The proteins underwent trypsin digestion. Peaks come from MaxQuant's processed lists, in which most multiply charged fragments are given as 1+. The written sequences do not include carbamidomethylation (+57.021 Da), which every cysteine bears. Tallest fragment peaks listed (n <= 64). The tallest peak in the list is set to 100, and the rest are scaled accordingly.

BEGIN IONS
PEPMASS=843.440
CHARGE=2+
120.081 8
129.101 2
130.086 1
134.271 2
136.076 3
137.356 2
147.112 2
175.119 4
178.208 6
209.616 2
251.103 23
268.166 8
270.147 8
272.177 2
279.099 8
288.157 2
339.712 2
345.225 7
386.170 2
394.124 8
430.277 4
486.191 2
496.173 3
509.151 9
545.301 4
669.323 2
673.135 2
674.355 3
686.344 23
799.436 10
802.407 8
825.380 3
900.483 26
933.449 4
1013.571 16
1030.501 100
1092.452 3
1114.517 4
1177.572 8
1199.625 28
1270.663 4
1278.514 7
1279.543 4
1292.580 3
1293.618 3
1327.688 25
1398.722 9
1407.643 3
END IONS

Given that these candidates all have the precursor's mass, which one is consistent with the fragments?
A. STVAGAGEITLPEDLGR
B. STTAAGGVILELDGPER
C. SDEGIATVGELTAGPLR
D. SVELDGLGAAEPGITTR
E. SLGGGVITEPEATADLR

A fits best. b and y ions with a match: 11 for A, 2 for B, 1 for C, 1 for D and 1 for E.

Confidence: 99%
Fragment matches:
1199.63,y11
900.48,y8
1327.69,y13
686.34,y6
1013.57,y9
799.44,y7
1398.72,y14
270.15,b3-H2O
345.23,y3
175.12,y1
1270.66,y12
669.32,y6-NH3
288.16,b3